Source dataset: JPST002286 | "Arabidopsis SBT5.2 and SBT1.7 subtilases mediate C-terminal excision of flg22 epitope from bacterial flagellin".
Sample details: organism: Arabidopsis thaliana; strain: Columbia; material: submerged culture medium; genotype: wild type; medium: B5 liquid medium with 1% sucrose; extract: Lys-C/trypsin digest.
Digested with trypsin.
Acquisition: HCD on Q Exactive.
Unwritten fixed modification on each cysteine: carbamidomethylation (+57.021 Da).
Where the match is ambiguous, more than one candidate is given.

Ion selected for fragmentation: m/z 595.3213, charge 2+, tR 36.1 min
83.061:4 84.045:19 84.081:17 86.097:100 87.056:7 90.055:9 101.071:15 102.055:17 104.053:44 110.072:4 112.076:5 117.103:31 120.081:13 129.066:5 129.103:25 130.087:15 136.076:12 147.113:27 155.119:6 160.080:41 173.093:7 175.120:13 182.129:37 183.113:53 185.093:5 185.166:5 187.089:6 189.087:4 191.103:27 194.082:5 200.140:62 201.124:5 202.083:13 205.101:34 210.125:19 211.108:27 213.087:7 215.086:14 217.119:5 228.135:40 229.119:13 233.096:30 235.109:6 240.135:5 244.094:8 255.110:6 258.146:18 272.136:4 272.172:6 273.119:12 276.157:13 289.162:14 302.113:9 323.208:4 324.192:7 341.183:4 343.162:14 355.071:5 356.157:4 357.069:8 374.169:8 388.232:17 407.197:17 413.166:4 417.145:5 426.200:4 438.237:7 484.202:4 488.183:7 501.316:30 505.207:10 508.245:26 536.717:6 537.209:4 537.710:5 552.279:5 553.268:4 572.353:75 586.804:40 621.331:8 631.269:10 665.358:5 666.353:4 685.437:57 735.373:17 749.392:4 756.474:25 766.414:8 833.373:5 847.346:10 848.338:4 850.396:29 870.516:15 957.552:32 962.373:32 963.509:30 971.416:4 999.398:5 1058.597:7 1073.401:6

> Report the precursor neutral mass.
Computed: 1188.628 Da. Method: (m/z − 1.00728) × 2.

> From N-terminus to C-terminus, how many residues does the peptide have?
Number of residues: 11.

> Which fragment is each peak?
175.120 y1 | 289.162 y2 | 388.232 y3 | 501.316 y4 | 572.353 y5 | 685.437 y6 | 756.474 y7 | 870.516 y8 | 957.552 y9 | 1058.597 y10 | 233.096 b2 | 505.207 b5 | 272.136 y2-NH3 | 215.086 b2-H2O | 417.145 b4-NH3 | 488.183 b5-NH3 | 205.101 a2 | 586.804 precursor-NH3^2 | 255.110 SNA-H2O internal | 273.119 SNA internal | 374.169 TSNA internal | 86.097 L/I immonium | 87.056 N immonium | 104.053 M immonium

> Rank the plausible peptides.
MTSNALALVNR
Probability correct: 99%

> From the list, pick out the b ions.
b2 and b5.

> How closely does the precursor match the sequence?
The error is -0.4 ppm, given a calculated m/z of 595.3215.

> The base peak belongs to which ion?
The ion L/I immonium accounts for m/z 86.097: the immonium ion of leucine or isoleucine.